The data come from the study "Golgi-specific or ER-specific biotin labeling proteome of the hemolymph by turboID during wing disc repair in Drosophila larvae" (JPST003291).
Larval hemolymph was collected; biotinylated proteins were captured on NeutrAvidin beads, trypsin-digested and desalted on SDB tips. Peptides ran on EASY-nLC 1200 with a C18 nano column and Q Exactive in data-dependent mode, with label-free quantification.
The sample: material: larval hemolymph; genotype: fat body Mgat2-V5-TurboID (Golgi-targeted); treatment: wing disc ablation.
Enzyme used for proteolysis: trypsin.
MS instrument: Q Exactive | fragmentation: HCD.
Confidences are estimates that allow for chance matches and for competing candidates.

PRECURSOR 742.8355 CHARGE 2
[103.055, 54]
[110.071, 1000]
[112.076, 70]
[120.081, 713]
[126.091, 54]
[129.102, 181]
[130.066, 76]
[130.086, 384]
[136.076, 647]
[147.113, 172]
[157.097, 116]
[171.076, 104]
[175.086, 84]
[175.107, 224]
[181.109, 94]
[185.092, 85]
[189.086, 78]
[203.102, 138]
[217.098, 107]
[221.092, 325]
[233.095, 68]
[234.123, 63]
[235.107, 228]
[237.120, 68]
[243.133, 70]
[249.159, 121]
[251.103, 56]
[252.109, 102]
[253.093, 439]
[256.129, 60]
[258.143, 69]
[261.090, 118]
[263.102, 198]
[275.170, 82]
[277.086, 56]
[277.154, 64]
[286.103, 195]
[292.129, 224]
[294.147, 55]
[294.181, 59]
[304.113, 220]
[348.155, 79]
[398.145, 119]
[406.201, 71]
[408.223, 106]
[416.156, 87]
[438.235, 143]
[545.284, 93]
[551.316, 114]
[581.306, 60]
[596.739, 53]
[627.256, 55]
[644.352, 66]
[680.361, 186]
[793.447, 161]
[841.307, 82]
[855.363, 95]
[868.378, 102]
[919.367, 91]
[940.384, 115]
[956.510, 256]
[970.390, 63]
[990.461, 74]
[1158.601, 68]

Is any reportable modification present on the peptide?
No, none to report.

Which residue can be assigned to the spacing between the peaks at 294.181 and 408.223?
gap=114.042; residue=asparagine (N); residue mass=114.043

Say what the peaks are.
- y_1, 147.113
- y_2, 294.181
- y_3, 408.223
- y_4, 545.284
- y_5, 644.352
- b_2, 253.093
- b_3, 416.156
- b_6, 841.307
- b_7, 940.384
- y_1-H2O, 129.102
- y_1-NH3, 130.086
- y_2-NH3, 277.154
- b_3-H2O, 398.145
- int. FD-CO, 235.107
- int. HN, 252.109
- int. FD, 263.102
- H immonium, 110.071
- F immonium, 120.081
- Y immonium, 136.076

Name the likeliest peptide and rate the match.
#1 HDYYFDVHNFK | 0.99

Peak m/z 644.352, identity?
m/z 644.352 = y_5; the last 5 residues (VHNFK), charge 1+.